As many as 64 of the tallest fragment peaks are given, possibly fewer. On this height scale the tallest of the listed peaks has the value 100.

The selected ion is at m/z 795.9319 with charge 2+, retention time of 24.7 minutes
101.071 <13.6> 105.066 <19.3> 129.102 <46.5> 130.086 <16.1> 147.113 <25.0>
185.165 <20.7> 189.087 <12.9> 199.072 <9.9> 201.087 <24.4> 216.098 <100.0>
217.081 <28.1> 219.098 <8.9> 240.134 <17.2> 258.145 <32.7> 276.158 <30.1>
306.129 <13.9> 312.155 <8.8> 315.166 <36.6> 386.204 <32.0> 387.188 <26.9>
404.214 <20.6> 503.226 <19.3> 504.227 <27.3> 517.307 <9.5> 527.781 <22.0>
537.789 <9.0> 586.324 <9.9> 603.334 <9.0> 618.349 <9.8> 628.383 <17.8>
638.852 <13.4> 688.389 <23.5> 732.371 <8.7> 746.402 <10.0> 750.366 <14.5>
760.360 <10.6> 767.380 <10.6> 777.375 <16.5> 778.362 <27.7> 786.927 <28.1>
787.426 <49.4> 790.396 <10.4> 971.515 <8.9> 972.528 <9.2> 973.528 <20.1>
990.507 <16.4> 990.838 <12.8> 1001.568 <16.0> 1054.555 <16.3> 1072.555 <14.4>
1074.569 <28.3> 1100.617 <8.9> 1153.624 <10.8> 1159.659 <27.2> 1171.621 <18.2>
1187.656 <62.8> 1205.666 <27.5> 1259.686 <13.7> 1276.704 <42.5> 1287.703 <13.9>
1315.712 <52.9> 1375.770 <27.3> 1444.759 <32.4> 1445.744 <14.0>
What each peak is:
y1	147.113
y2	276.158
y3	404.214
y5	618.349
y8	1001.568
y10	1205.666
y10^2	603.334
y11	1276.704
y11^2	638.852
y12	1375.770
y12^2	688.389
b2	216.098
b3	315.166
b4	386.204
b7	746.402
b9	973.528
b10	1074.569
b10^2	537.789
b11	1187.656
b12	1315.712
b13	1444.759
y1-18	129.102
y1-17	130.086
y2-18	258.145
y3-17	387.188
y11-17	1259.686
b2-17	199.072
a11	1159.659
precursor-18^2	786.927
precursor-17^2	787.426
immonium Q	101.071
Peptide candidates:
- SQVAGFRLNTLQEK (99%)
Modifications: none; Mass error: -2.1 ppm; Matched intensity: 64%; Measured neutral mass: 1589.849 Da; Order not fixed by the main ion series: S1-Q2, G5-F6, L8-N9

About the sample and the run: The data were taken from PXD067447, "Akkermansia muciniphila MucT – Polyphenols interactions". The sample originates from Akkermansia muciniphila ATCC BAA-835. Enzyme: trypsin. For these measurements the instrument was Orbitrap Exploris 480 and fragmentation was done by HCD.